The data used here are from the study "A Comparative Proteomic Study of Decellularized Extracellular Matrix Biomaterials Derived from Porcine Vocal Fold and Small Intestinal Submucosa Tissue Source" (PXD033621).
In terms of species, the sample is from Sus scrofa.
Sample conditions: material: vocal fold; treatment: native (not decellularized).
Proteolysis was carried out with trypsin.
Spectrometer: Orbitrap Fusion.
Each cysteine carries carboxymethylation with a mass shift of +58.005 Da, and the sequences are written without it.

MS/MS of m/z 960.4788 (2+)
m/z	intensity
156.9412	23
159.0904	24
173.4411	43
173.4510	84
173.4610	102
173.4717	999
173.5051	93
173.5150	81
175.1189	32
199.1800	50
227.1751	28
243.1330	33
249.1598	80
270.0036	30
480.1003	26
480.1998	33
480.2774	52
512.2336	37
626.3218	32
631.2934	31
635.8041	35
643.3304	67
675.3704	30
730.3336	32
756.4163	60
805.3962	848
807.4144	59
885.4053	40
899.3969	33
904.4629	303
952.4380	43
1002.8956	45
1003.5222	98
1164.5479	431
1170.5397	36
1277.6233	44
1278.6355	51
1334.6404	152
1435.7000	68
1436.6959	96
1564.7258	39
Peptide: LLEETGICVVPGSGFGQR
Certainty: 99%
Competing matches: none
Modifications: only the fixed ones | Theoretical neutral mass: 1918.9459 Da | Matched intensity: 53% | Backbone bonds with an ion: 10 of 17 | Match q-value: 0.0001 | Measured neutral mass: 1918.943 Da | Order taken from the database: P11-Q17
Annotation:
156.9412	23	unknown
159.0904	24	unknown
173.4411	43	unknown
173.4510	84	unknown
173.4610	102	unknown
173.4717	999	unknown
173.5051	93	unknown
173.5150	81	unknown
175.1189	32	y1+
199.1800	50	a2+
227.1751	28	b2+
243.1330	33	int(LE)
249.1598	80	unknown
270.0036	30	unknown
480.1003	26	unknown
480.1998	33	unknown
480.2774	52	unknown
512.2336	37	unknown
626.3218	32	unknown
631.2934	31	unknown
635.8041	35	unknown
643.3304	67	b6+
675.3704	30	unknown
730.3336	32	unknown
756.4163	60	b7+
805.3962	848	y8+
807.4144	59	unknown
885.4053	40	unknown
899.3969	33	unknown
904.4629	303	y9+
952.4380	43	unknown
1002.8956	45	unknown
1003.5222	98	y10+
1164.5479	431	y11+
1170.5397	36	unknown
1277.6233	44	y12+
1278.6355	51	y12+ iso1
1334.6404	152	y13+
1435.7000	68	y14+
1436.6959	96	y14+ iso1
1564.7258	39	y15+